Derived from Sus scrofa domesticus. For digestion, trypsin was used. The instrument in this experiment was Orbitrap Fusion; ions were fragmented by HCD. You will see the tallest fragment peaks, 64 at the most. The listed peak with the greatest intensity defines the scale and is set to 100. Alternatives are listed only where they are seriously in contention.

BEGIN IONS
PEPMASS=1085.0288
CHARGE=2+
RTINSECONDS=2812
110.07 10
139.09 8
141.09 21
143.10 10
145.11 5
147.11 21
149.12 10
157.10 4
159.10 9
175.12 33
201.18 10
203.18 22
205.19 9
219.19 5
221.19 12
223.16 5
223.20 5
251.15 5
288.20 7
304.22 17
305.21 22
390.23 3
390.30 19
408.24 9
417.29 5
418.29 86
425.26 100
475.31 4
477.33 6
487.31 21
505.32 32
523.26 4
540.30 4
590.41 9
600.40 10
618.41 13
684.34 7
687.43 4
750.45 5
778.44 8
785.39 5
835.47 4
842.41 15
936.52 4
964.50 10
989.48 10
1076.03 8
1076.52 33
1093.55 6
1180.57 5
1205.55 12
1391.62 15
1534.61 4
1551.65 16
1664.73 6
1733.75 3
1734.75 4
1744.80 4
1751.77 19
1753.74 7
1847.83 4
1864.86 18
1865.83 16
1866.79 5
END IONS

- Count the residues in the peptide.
  Residue count: 17.

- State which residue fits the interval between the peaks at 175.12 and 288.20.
  The gap comes to 113.08. The residue that fits is leucine or isoleucine (L/I), residue mass 113.08.

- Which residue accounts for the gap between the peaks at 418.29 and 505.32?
  It works out to 87.03, which fits serine (S) (residue mass 87.03).

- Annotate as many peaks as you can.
  425.26 is y3 | 418.29 is b1 | 175.12 is y1 | 1076.52 is y10 | 505.32 is b2 | 487.31 is b2-18 | 1751.77 is y16 | 390.30 is a1 | 1551.65 is y14 | 842.41 is y8 | 1391.62 is y13 | 618.41 is b3 | 1205.55 is y11 | 110.07 is imm. H | 600.40 is b3-18 | 964.50 is b6 | 989.48 is y9 | 590.41 is a3 | 408.24 is y3-17 | 1076.03 is parent-18^2+ | 778.44 is b4 | 288.20 is y2 | 684.34 is y6 | 1093.55 is b7 | 477.33 is a2 | 1664.73 is y15 | 251.15 is internal HI | 750.45 is a4 | 223.16 is internal HI-28 | 785.39 is y7 | 1180.57 is b8 | 1734.75 is y16-17 | 523.26 is y4-17 | 835.47 is b5 | 1534.61 is y14-17 | 1744.80 is b14 | 540.30 is y4 | 1733.75 is y16-18

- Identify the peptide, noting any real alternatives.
  [+304.2054]-LSLC[+57.0215]GEESFGTGSDHIR (99%)

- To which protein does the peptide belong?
  Phosphoglucomutase-1 (A0A480K2R3), residues 399 to 415 (shared; other genes: 10).

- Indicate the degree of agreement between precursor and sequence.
  m/z (calc) = 1085.0310; error = -2.0 ppm.

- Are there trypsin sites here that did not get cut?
  No missed cleavages.

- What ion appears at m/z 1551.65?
  m/z 1551.65 represents y14, namely the last 14 residues (CGEESFGTGSDHIR), charge 1+.